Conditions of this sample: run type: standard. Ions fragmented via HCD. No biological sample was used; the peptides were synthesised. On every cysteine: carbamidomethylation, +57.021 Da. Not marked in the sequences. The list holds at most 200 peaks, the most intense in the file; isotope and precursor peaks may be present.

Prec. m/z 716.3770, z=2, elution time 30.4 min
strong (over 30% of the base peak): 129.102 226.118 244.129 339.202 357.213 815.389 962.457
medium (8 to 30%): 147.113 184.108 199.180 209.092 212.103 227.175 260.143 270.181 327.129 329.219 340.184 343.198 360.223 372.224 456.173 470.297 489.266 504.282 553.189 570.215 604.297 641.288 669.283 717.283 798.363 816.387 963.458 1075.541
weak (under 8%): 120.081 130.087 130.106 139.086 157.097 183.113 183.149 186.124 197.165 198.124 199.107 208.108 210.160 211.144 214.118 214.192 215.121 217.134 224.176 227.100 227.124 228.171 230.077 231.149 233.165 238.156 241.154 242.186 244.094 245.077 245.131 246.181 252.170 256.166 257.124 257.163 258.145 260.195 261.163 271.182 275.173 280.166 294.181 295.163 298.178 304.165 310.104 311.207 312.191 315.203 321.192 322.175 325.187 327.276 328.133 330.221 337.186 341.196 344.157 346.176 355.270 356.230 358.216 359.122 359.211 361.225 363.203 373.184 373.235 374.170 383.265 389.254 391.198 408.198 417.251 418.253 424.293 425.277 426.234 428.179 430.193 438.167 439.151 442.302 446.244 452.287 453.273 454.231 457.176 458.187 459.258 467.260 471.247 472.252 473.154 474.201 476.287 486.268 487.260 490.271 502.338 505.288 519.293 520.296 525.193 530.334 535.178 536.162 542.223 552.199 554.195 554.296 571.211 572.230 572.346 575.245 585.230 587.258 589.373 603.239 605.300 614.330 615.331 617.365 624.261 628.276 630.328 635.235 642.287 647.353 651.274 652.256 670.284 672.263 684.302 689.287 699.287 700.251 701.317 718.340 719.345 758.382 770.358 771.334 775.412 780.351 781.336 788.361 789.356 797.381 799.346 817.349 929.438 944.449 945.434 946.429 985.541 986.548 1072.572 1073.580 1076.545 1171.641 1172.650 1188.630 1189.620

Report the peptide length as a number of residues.
Peptide length = 12 residues.

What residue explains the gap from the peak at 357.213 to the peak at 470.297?
A gap of 113.084 fits leucine or isoleucine (L/I), residue mass 113.084.

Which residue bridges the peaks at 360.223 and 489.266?
The residue matching the gap of 129.043 is glutamate (E), residue mass 129.043.

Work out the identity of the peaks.
147.113 = y1 +K, 246.181 = y2 +V, 360.223 = y3 +N, 489.266 = y4 +E, 604.297 = y5 +D, 718.340 = y6 +N, 815.389 = y7 +P, 408.198 = y7++, 962.457 = y8 +F, 1075.541 = y9 +I, 1188.630 = y10 +I, 244.129 = b2 +DK, 357.213 = b3 +I, 470.297 = b4 +I, 617.365 = b5 +F, 129.102 = y1-H2O, 130.087 = y1-NH3, 228.171 = y2-H2O, 343.198 = y3-NH3, 797.381 = y7-H2O, 798.363 = y7-NH3, 944.449 = y8-H2O, 945.434 = y8-NH3, 226.118 = b2-H2O, 227.100 = b2-NH3, 339.202 = b3-H2O, 340.184 = b3-NH3, 452.287 = b4-H2O, 453.273 = b4-NH3, 329.219 = a3, 442.302 = a4, 589.373 = a5, 184.108 = int(PN-CO), 186.124 = int(NV-CO), 199.180 = int(II-CO), 212.103 = int(PN), 214.118 = int(NV), 214.192 = int(KI-CO), 217.134 = int(FP-CO), 227.175 = int(II), 230.077 = int(ND), 242.186 = int(KI), 244.094 = int(EN), 245.077 = int(DE), 245.131 = int(FP), 327.129 = int(PND), 355.270 = int(KII), 359.122 = int(NDE), 456.173 = int(PNDE), 458.187 = int(DENV), 472.252 = int(IFPN), 474.201 = int(FPND), 502.338 = int(KIIF), 570.215 = int(PNDEN), 669.283 = int(PNDENV), 120.081 = immonium F, 130.106 = y1-H2O isotope, 227.124 = b2-H2O isotope, 328.133 = int(PND) isotope, 330.221 = a3 isotope, 358.216 = b3 isotope, 361.225 = y3 isotope, 457.176 = int(PNDE) isotope, 490.271 = y4 isotope, 605.300 = y5 isotope, 670.284 = int(PNDENV) isotope, 719.345 = y6 isotope, 816.387 = y7 isotope, 946.429 = y8-NH3 isotope, 963.458 = y8 isotope, 1076.545 = y9 isotope

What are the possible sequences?
DKIIFPNDENVK 99%

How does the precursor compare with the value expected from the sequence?
Calculated m/z: 716.3775; error: -0.8 ppm.

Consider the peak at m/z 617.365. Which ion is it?
m/z 617.365 is b5: the first 5 residues (DKIIF), charge 1+.

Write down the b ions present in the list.
b2, b3, b4 and b5.

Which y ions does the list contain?
y1, y2, y3, y4, y5, y6, y7, y8, y9 and y10.